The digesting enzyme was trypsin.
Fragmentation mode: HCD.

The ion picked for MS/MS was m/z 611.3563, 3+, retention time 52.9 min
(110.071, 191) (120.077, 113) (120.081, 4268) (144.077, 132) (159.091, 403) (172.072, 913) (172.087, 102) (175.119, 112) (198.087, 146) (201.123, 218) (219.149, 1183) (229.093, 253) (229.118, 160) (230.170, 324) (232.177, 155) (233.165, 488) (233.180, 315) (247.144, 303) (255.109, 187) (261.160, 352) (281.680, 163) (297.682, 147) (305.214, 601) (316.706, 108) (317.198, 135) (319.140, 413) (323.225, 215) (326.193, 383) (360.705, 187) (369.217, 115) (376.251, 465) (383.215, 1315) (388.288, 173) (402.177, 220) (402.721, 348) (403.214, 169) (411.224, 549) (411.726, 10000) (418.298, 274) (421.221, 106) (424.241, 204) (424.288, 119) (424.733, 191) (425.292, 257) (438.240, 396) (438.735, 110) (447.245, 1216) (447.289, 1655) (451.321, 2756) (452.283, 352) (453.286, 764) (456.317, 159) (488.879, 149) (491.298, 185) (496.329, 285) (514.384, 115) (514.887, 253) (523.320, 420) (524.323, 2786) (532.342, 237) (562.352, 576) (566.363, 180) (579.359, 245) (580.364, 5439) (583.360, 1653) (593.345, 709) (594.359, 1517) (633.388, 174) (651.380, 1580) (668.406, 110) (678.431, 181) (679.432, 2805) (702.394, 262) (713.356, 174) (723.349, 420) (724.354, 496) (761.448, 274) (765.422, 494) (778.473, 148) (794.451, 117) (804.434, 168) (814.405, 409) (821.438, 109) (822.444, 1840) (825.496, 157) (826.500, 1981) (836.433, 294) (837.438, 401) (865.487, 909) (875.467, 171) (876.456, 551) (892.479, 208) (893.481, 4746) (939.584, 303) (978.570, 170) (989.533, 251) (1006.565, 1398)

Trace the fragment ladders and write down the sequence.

The precursor ion at m/z 611.3563 carries charge 3+, so its neutral mass is 1831.047 Da.

y series, read from the C-terminus, starting from water plus a proton (19.018):
y1 451.321: +432.303 = K(+304.21)
y2 580.364: +129.043 = E
y3 679.432: +99.068 = V
y4 826.500: +147.068 = F
y5 939.584: +113.084 = L/I
Delta (MH+ - last y): 892.47 = residues left unassigned

Take a proton (1.007) as the start and read the b series from the N-terminus:
b1 376.251: +375.244 = A with the terminal +304.21
b2 447.289: +71.038 = A
b3 594.359: +147.070 = F
b4 651.380: +57.021 = G
b5 765.422: +114.042 = N
b6 822.444: +57.022 = G
b7 893.481: +71.037 = A
b8 1006.565: +113.084 = L/I

Matched to (tmtpro)-AAFGNGALFVEK(tmtpro), 1831.049 Da calc. These steps cannot tell L from I.

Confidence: very strong
Fragment annotation:
- 580.36: y(2)
- 893.48: b(7)
- 120.08: immonium F
- 679.43: y(3)
- 451.32: y(1)
- 826.50: y(4)
- 822.44: b(6)
- 447.29: b(2)
- 651.38: b(4)
- 594.36: b(3)
- 1006.57: b(8)
- 219.15: internal FV-CO
- 172.07: internal GN
- 865.49: a(7)
- 305.21: intact tag
- 562.35: y(2)-H2O
- 876.46: b(7)-NH3
- 765.42: b(5)
- 233.17: internal LF-CO
- 376.25: b(1)
- 319.14: internal FGN
- 261.16: internal LF
- 247.14: internal FV
- 939.58: y(5)
- 229.09: internal GNG
- 989.53: b(8)-NH3
- 201.12: internal VE-CO
- 566.36: a(3)
- 875.47: b(7)-H2O
- 978.57: a(8)
- 804.43: b(6)-H2O
- 281.68: y(2)-H2O 2+
- 229.12: internal VE
- 144.08: internal GN-CO
- 794.45: a(6)